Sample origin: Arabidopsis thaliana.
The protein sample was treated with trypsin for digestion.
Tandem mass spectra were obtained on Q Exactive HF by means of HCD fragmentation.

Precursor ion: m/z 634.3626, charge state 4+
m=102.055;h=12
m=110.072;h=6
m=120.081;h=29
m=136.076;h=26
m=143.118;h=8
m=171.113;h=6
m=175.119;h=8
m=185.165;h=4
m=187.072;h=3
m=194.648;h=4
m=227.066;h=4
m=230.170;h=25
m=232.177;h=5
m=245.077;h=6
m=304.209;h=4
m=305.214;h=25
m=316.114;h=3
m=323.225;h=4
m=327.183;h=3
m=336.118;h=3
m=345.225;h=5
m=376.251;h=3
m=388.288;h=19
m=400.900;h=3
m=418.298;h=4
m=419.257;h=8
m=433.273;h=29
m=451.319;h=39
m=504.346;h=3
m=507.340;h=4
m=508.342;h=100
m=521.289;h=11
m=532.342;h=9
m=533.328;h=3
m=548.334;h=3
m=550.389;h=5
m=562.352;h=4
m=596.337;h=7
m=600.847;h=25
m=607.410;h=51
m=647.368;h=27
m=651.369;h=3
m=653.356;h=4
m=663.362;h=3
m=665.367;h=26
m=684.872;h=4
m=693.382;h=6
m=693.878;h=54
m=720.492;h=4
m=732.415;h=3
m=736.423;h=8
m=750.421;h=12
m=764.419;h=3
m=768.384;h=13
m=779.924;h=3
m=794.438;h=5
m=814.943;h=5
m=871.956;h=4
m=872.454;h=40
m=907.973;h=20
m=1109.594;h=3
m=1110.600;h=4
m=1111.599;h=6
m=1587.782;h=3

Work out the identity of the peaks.
imm. E = 102.055 | imm. Y = 136.076 | internal-GI-CO = 143.118 | internal-GI = 171.113 | internal-EG = 187.072 | internal-ED-H2O = 227.066 | internal-ED = 245.077 | y3++ = 304.209 | cleaved tag = 305.214 | internal-EDA = 316.114 | internal-YGD = 336.118 | b1 = 433.273 | y1 = 451.319 | y2 = 508.342 | internal-DK[TMTpro] = 548.334 | internal-K[TMTpro]E = 562.352 | b2 = 596.337 | b5++ = 600.847 | y3 = 607.410 | b3 = 653.356 | b6++ = 665.367 | b7-H2O++ = 684.872 | b7++ = 693.878 | y4 = 720.492 | b8++ = 750.421 | b4 = 768.384 | b9++ = 814.943 | b10++ = 872.454 | b11++ = 907.973

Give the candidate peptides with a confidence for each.
[TMTpro]-QYGDK[TMTpro]EGIEDAIVGK[TMTpro]
Est. probability: 0.99

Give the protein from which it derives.
Cell cycle control crn (Crooked neck) protein-like (Q8GTX9), residues 311 to 325; number of other genes with the same peptide: 9.

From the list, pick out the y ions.
y1, y2, y3 and y4.

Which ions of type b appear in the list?
b1, b2, b3, b4, b5, b6, b7, b8, b9, b10 and b11.

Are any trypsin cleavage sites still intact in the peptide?
Yes: after K5 (1 in all).